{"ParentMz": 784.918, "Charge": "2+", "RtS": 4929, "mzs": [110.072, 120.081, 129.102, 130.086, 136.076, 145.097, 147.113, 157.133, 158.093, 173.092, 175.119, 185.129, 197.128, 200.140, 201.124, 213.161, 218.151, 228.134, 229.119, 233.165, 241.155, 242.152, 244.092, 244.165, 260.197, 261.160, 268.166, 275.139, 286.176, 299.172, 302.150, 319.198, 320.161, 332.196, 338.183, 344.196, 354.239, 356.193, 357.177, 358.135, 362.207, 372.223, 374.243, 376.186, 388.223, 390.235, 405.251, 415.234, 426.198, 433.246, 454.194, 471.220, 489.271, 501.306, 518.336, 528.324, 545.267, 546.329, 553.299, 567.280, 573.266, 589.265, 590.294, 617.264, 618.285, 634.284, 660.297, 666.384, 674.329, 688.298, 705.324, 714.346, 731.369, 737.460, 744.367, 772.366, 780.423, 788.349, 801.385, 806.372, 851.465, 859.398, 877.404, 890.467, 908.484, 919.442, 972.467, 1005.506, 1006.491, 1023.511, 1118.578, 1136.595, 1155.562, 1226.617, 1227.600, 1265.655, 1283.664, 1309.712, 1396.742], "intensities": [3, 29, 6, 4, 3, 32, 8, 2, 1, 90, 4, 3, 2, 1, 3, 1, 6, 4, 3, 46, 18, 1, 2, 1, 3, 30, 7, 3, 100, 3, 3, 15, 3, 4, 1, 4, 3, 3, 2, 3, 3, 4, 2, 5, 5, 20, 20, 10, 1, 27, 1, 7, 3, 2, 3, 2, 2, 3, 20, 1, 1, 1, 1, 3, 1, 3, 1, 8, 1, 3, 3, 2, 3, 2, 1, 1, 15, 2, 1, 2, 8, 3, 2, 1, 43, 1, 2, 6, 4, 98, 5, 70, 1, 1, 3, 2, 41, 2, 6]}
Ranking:
  TALFIDGANLYATAK 99%
Chemical formula: C72H113N17O22
Calculated mass: 1567.8246 Da
Explained intensity: 87%
Measured neutral mass: 1567.821 Da
Residues the ladder does not order: T1-A2
What each peak is:
147.113 y1
218.151 y2
319.198 y3
390.235 y4
553.299 y5
666.384 y6
780.423 y7
851.465 y8
908.484 y9
1023.511 y10
1136.595 y11
1283.664 y12
1396.742 y13
173.092 b2
286.176 b3
433.246 b4
546.329 b5
129.102 y1-H2O
130.086 y1-NH3
200.140 y2-H2O
201.124 y2-NH3
372.223 y4-H2O
890.467 y9-H2O
1005.506 y10-H2O
1006.491 y10-NH3
1118.578 y11-H2O
1265.655 y12-H2O
268.166 b3-H2O
415.234 b4-H2O
145.097 a2
405.251 a4
518.336 a5
157.133 internal-AL-CO
185.129 internal-AL
228.134 internal-NL
229.119 internal-ID
233.165 internal-LF-CO
244.092 internal-DGA
261.160 internal-LF
299.172 internal-ANL
332.196 internal-ALF
356.193 internal-GANL
357.177 internal-IDGA
358.135 internal-DGAN
374.243 internal-LFI
376.186 internal-FID
489.271 internal-LFID
120.081 immonium F
136.076 immonium Y

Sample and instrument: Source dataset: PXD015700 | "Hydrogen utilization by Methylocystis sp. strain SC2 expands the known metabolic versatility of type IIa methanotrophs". Biological source: Methylocystis hydrogenophila. Recorded for this sample: strain: SC2; material: cells. Protease: trypsin. The instrument used was Q Exactive.